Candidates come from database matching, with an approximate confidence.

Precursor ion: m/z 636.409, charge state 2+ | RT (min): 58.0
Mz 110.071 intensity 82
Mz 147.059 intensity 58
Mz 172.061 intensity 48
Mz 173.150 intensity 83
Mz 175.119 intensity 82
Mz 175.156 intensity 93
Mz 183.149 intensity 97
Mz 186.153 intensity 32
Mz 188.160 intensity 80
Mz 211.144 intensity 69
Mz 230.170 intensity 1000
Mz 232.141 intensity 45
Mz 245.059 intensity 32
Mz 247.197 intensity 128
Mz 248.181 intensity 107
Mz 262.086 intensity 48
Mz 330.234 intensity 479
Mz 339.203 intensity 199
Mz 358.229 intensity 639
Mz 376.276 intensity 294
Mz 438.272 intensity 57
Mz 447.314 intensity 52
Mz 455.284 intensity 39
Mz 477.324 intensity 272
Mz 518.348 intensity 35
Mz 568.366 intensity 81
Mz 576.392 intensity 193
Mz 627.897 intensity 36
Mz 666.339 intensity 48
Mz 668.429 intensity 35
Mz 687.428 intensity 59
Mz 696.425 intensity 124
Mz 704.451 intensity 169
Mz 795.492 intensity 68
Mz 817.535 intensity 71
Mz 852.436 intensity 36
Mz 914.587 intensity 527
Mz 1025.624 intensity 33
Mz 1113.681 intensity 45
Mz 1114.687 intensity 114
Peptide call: (tmt)-QPLQVTK(tmt)
ID confidence: near certain, 99%
Could also be: nothing close
Modified residues: a TMT 6/10/11-plex tag on the N-terminus and a TMT 6/10/11-plex tag on K7; Formula: C52[13C]8H104N12[15N]2O15; Monoisotopic mass: 1270.8015 Da; Explained intensity: 78%; Cleavages seen: 6 of 6; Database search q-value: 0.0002; From protein: Microspherule protein 1 (MCRS1, Q96EZ8); Protein positions: 124-130; Taxon: Homo sapiens; Residues the ladder does not order: none
Fragment assignments: {"183.149": "internal PL-CO", "211.144": "internal PL", "230.170": "cleaved tag", "330.234": "a1", "339.203": "internal PLQ", "358.229": "b1", "376.276": "y1", "438.272": "internal PLQV", "455.284": "b2", "477.324": "y2", "568.366": "b3", "576.392": "y3", "627.897": "prec-NH3 2+", "668.429": "a4", "687.428": "y4-NH3", "696.425": "b4", "704.451": "y4", "795.492": "b5", "817.535": "y5", "914.587": "y6"}

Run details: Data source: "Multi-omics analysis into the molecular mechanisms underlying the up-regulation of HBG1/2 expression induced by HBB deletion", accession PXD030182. Material from Homo sapiens was analysed. Sample conditions: strain: HUDEP2; material: cells; mixed conditions: wild type and HBB knockout. Peptides were generated by digestion with trypsin. Spectra from LTQ Orbitrap, fragmentation method HCD.